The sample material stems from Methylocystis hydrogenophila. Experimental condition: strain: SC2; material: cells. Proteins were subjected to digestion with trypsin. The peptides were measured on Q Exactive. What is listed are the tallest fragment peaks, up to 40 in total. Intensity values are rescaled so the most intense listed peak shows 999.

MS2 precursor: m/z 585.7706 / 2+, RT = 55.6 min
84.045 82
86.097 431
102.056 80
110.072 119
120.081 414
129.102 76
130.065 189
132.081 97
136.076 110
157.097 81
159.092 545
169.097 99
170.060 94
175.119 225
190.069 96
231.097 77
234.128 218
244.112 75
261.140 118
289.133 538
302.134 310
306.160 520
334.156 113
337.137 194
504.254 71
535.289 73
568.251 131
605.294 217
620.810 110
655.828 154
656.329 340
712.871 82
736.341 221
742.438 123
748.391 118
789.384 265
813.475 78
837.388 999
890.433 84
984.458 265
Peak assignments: 175.119 -> y1 +R, 504.254 -> y4 +NNT, 736.341 -> y6 +MT, 837.388 -> y7 +T, 984.458 -> y8 +F, 334.156 -> b2 +WF, 306.160 -> a2, 120.081 -> F immonium, 159.092 -> W immonium
Potential peptides:
* WFTMTNNTR: 99%
Modified residues: none | Chemical formula: C51H75N15O15S | Calculated mass: 1169.5288 Da | Matched intensity: 41% | Backbone bonds with an ion: 5 of 8 | Observed mass: 1169.527 Da